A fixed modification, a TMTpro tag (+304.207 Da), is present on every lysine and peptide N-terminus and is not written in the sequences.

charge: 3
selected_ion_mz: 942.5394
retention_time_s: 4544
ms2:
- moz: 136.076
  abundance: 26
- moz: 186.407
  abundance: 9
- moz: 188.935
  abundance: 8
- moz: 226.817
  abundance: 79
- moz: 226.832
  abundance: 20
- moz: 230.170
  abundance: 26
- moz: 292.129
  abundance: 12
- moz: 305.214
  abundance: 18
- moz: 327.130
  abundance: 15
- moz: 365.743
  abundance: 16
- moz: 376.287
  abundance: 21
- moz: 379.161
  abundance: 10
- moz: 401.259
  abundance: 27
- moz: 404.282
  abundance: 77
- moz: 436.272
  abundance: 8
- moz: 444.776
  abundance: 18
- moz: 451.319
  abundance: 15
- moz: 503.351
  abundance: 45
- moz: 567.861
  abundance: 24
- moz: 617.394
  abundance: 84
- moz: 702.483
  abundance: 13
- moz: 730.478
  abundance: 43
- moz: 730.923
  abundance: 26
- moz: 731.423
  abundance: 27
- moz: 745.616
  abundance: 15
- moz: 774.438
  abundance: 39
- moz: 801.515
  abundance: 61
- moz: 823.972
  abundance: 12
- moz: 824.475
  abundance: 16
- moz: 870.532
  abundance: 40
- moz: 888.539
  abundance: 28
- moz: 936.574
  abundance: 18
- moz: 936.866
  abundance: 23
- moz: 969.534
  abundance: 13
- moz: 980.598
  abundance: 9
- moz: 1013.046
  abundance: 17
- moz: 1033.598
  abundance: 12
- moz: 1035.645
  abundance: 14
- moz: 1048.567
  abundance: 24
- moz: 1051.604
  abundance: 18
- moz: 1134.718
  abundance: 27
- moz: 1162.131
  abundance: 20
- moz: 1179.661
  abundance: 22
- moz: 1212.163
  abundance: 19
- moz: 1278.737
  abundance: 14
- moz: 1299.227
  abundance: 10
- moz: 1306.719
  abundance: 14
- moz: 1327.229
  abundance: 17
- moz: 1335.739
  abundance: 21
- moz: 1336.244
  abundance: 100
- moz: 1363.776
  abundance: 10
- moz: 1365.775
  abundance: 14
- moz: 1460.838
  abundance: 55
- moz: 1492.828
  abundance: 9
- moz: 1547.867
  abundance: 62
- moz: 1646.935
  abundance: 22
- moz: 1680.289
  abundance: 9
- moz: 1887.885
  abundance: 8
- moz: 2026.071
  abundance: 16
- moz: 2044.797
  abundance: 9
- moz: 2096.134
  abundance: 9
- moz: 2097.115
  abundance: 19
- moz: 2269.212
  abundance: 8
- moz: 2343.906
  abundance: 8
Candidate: VVNIASYQVSPNDVVSIREK, probability 0.99
Modifications: only the fixed ones
Molecular formula: C113[13C]14H211N29[15N]4O38
Theoretical neutral mass: 2824.5944 Da
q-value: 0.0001
Observed mass: 2824.596 Da
Peak assignments:
| m/z | ion |
|---|---|
| 136.076 | Y immonium |
| 292.129 | YQ internal |
| 305.214 | cleaved tag |
| 327.130 | PND internal |
| 376.287 | a1 |
| 379.161 | SYQ internal |
| 404.282 | b1 |
| 451.319 | y1 |
| 503.351 | b2 |
| 567.861 | y7^2+ |
| 617.394 | b3 |
| 702.483 | a4 |
| 730.478 | b4 |
| 730.923 | y10^2+ |
| 731.423 | y10^2+ M+1 |
| 774.438 | y11^2+ |
| 801.515 | b5 |
| 823.972 | y12^2+ |
| 824.475 | y12^2+ M+1 |
| 870.532 | b6-18 |
| 888.539 | b6 |
| 936.574 | y5 |
| 936.866 | parent-17^3+ |
| 969.534 | y14^2+ |
| 1013.046 | y15^2+ |
| 1033.598 | b7-18 |
| 1035.645 | y6 |
| 1048.567 | y16^2+ |
| 1051.604 | b7 |
| 1134.718 | y7 |
| 1162.131 | y18^2+ |
| 1179.661 | b8 |
| 1278.737 | b9 |
| 1363.776 | y9 |
| 1365.775 | b10 |
| 1460.838 | y10 |
| 1547.867 | y11 |
| 1646.935 | y12 |
| 2096.134 | y16 |

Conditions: Digestion: trypsin. MS instrument: Orbitrap Fusion Lumos.